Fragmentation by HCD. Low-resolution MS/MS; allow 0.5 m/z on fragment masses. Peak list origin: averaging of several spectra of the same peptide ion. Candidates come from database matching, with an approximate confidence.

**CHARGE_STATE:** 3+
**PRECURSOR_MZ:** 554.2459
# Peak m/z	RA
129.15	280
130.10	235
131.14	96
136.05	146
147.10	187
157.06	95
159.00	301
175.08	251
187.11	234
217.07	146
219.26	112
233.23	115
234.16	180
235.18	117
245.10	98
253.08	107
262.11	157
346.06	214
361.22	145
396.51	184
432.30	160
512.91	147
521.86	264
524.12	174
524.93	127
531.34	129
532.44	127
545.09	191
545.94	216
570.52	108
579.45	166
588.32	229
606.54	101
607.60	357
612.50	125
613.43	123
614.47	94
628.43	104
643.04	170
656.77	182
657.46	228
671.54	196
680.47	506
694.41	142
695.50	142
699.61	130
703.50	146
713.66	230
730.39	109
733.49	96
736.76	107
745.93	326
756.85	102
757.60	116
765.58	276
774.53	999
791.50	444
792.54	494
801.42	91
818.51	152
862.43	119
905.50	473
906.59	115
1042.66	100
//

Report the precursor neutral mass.
First m/z − 1.00728, then × 3: 1659.716 Da.

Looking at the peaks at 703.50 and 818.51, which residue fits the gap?
The distance between the peaks is 115.01, which fits the residue mass of aspartate (D), 115.03.

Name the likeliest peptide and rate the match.
LGMSDDHSDDNLVSR
How sure: confident, 99%
Alternatives: nothing close

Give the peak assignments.
157.06 is y1-H2O | 175.08 is y1 | 245.10 is y2-NH3 | 262.11 is y2 | 361.22 is y3 | 521.86 is y9++ | 579.45 is y10++ | 588.32 is y5 | 680.47 is y12++ | 703.50 is y6 | 745.93 is y13++ | 774.53 is y14++ | 818.51 is y7 | 905.50 is y8 | 906.59 is y8 iso1 | 1042.66 is y9

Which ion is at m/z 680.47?
m/z 680.47 = y12++; the last 12 residues (SDDHSDDNLVSR), charge 2+.